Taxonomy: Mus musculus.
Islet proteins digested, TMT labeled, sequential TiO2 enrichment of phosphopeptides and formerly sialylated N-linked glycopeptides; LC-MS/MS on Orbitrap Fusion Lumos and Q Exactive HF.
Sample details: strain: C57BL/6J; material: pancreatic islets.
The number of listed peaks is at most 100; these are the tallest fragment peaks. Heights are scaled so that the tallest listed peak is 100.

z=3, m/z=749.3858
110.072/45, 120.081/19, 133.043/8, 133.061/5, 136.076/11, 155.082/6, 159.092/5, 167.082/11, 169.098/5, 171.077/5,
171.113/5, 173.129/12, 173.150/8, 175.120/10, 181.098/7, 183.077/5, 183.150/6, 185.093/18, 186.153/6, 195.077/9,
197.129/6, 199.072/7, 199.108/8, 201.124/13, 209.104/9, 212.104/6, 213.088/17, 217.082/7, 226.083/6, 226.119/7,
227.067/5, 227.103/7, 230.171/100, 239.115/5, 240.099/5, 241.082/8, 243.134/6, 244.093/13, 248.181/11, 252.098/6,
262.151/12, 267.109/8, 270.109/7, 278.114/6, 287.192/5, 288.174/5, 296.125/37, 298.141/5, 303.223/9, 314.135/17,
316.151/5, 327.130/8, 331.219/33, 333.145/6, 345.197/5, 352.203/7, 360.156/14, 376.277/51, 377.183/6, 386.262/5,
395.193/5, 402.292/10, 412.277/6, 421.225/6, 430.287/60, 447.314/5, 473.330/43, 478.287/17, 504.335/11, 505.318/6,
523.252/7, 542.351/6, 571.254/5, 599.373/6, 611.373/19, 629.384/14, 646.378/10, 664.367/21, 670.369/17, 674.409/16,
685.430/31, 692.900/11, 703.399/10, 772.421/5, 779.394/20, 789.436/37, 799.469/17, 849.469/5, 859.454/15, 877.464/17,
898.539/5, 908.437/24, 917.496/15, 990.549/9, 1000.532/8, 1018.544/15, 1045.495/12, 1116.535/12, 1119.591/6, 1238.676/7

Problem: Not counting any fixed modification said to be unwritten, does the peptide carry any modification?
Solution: Yes. The peptide carries the following: a TMT 6/10/11-plex tag on the N-terminus, carbamidomethylation on C13 and a TMT 6/10/11-plex tag on K15.

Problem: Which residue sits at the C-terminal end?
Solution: Lysine, symbol K.

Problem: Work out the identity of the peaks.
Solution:
- y1 +K[TMT6plex], 376.28
- y2 +Q, 504.34
- y3 +C[Carbamidomethyl], 664.37
- y4 +D, 779.39
- y5 +E, 908.44
- y6 +H, 1045.50
- y6^2, 523.25
- y7 +A, 1116.54
- b1 +[TMT6plex]-T, 331.22
- b2 +V, 430.29
- b4 +PF, 674.41
- b2-H2O, 412.28
- b7-NH3, 1000.53
- a1, 303.22
- a2, 402.29
- immonium H, 110.07
- immonium F, 120.08
- immonium C(cam), 133.04
- whole tag, 230.17

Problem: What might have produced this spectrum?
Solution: {"[TMT6plex]-TVPFNQTIAHEDC[Carbamidomethyl]QK[TMT6plex]": "90%"}

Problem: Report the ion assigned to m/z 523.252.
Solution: m/z 523.252 is labelled y6^2, which refers to the last 6 residues (HEDCQK), charge 2+.

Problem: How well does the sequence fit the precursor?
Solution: Against the calculated m/z of 749.3928, the error is -9.4 ppm.